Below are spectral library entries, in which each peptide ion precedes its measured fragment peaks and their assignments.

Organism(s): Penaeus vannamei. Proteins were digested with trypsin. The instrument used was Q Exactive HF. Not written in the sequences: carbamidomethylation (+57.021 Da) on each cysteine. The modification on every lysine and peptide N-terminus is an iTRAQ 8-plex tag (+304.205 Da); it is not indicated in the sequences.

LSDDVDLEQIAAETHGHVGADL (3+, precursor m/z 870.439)
101.07 (26.4) <imm Q>
102.06 (18.3) <imm E>
110.07 (21.3) <imm H>
129.07 (11.9)
130.05 (14.5)
136.08 (30.1)
139.09 (14.1)
141.09 (15.6)
143.10 (12.0)
145.10 (21.3)
147.08 (22.4)
147.11 (13.0)
149.12 (10.2)
157.10 (13.3)
163.11 (12.7)
175.12 (15.7)
183.15 (14.9)
201.12 (15.9)
201.18 (28.9)
203.18 (20.5)
205.19 (15.1)
211.14 (11.5)
219.19 (31.3)
221.19 (18.7)
223.20 (15.6)
229.12 (10.2) <y(2)-H2O+>
230.07 (31.8)
240.10 (13.2)
243.13 (12.5)
253.08 (100.0)
258.11 (12.1)
301.10 (43.0)
305.21 (26.2)
386.21 (22.7)
388.15 (12.2)
404.28 (13.9)
418.29 (52.3) <b(1)+>
451.31 (41.8)
505.32 (13.4) <b(2)+>
509.25 (38.6) <y(10)-H2O++>
534.21 (9.9)
591.23 (23.1)
620.34 (12.7)
622.33 (10.0)
648.38 (14.5)
668.34 (15.5) <y(7)+>
704.31 (10.1)
735.38 (31.1) <b(4)+>
747.45 (32.6)
749.36 (16.5)
803.39 (10.8)
826.46 (12.7)
834.45 (19.1) <b(5)+>
906.45 (11.8) <y(9)+>
945.49 (24.5)
949.48 (83.6) <b(6)+>
963.53 (10.3)
981.54 (22.9)
1062.56 (30.3) <b(7)+>
1098.57 (10.8)
1106.52 (14.2) <y(11)+>
1177.57 (24.8) <y(12)+>
1191.61 (26.1) <b(8)+>
1319.67 (19.3) <b(9)+>
Match confidence: almost certain

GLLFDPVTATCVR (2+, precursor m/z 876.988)
101.07 (2.6)
110.07 (5.7)
136.08 (16.2)
139.09 (4.1)
141.09 (14.0)
143.10 (2.9)
145.10 (4.4)
147.11 (15.8)
149.12 (5.1)
157.10 (3.8)
158.08 (2.6)
159.10 (6.3)
160.09 (3.1)
163.11 (3.2)
167.08 (3.8)
175.12 (19.3) <y(1)+>
201.18 (8.7)
203.18 (25.8)
205.19 (8.7)
219.19 (5.7)
221.19 (17.1)
223.20 (4.7)
243.11 (3.9)
253.08 (10.7)
257.16 (2.8) <y(2)-NH3+>
305.21 (8.6)
314.15 (3.0)
362.23 (34.4) <b(1)+>
369.21 (2.4) <internal-PVTA>
417.19 (2.9) <y(3)-NH3+>
418.29 (4.6)
445.19 (3.4)
447.32 (18.8) <a(2)+>
451.31 (6.8)
475.31 (29.1) <b(2)+>
559.24 (4.9)
560.40 (5.8) <a(3)+>
567.75 (2.4)
580.33 (2.5)
580.83 (3.3)
588.40 (18.4) <b(3)+>
589.30 (2.6)
606.31 (2.4) <y(5)+>
707.35 (3.3) <y(6)+>
707.47 (2.8)
735.47 (6.2) <b(4)+>
850.50 (31.2) <b(5)+>
854.38 (4.1)
859.45 (5.6)
885.47 (2.5) <y(8)-H2O+>
886.46 (4.3)
903.47 (100.0) <y(8)+>
968.42 (8.9)
1018.50 (7.1) <y(9)+>
1134.51 (5.2)
1160.65 (2.4)
1165.56 (8.3) <y(10)+>
1278.66 (7.0) <y(11)+>
1392.76 (3.3)
1448.76 (19.7)
1532.78 (3.5)
1588.88 (2.4)
1606.85 (6.1)
1608.88 (3.2)
Match confidence: almost certain

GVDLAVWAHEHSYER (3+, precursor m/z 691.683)
110.07 (73.0) <imm H>
130.06 (18.6)
136.08 (38.6) <imm Y>
139.09 (18.9)
141.09 (25.5)
143.10 (19.2)
145.10 (31.6)
145.11 (9.3)
147.11 (20.6)
149.12 (21.3)
157.10 (13.1)
158.08 (38.3)
159.09 (85.2) <imm W>
159.10 (11.1)
160.09 (36.6)
163.11 (18.8)
175.12 (50.8) <y(1)+>
201.18 (58.2)
203.18 (28.0)
205.19 (27.0)
219.19 (70.1)
221.19 (25.6)
223.20 (30.0)
229.12 (13.2)
253.08 (100.0)
263.10 (19.6)
267.11 (12.9)
305.21 (37.7)
323.22 (21.7)
362.23 (14.7) <b(1)+>
387.27 (9.3)
418.29 (20.1)
420.23 (11.5)
434.25 (15.5)
442.22 (9.3)
451.31 (81.3)
456.23 (17.1)
461.30 (9.7) <b(2)+>
474.23 (15.9)
479.21 (27.4) <y(7)++>
488.22 (10.2)
514.73 (9.1) <y(8)++>
522.35 (12.1)
548.36 (54.2)
554.26 (16.9) <y(4)+>
576.24 (13.9)
576.33 (43.9) <b(3)+>
589.35 (23.1)
590.36 (66.3)
592.36 (8.9)
648.38 (12.1)
663.39 (14.0)
669.37 (8.9)
684.69 (16.5)
689.41 (27.3) <b(4)+>
730.35 (10.6)
760.44 (54.6) <b(5)+>
820.36 (24.1) <y(6)+>
859.52 (41.3) <b(6)+>
957.41 (29.5) <y(7)+>
981.95 (16.2)
1028.45 (27.6) <y(8)+>
1131.52 (16.0)
1214.54 (19.9) <y(9)+>
Match confidence: almost certain

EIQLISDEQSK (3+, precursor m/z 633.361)
101.07 (20.4) <imm Q>
102.06 (13.3) <imm E>
110.07 (29.1)
136.08 (15.6)
139.09 (14.0)
141.09 (24.4)
143.10 (22.4)
145.10 (30.5)
145.11 (13.8)
147.11 (28.5)
149.12 (13.7)
153.11 (12.1)
159.10 (12.5)
163.11 (18.4)
175.12 (16.3)
199.18 (11.5)
201.18 (65.5)
203.07 (17.1)
203.18 (37.4)
205.19 (12.3)
219.19 (78.9)
219.45 (19.5)
221.19 (31.1)
223.20 (9.3)
233.13 (15.5)
242.15 (14.2)
245.07 (10.1)
253.08 (30.8)
256.15 (10.2)
279.13 (9.0)
305.21 (33.1) <tag ion>
324.70 (11.9) <y(3)-H2O++>
338.20 (20.5)
355.17 (11.4)
359.29 (9.6)
394.74 (10.6)
418.29 (13.6)
420.23 (35.1)
434.25 (65.1) <b(1)+>
451.31 (93.8) <y(1)+>
452.32 (11.8)
463.32 (13.6)
519.31 (17.4)
522.35 (11.0)
532.43 (19.6)
538.35 (51.1) <y(2)+>
547.34 (40.5) <b(2)+>
549.28 (18.2)
609.38 (10.1)
648.34 (34.8)
649.36 (30.3)
666.41 (11.8) <y(3)+>
675.39 (100.0) <b(3)+>
775.46 (10.2)
777.44 (9.7) <y(4)-H2O+>
778.32 (26.7)
779.32 (9.6)
788.48 (81.6) <b(4)+>
795.46 (9.3)
814.48 (11.7)
901.56 (15.2) <b(5)+>
908.46 (15.5)
961.56 (36.0)
997.50 (22.3) <y(6)+>
Match confidence: almost certain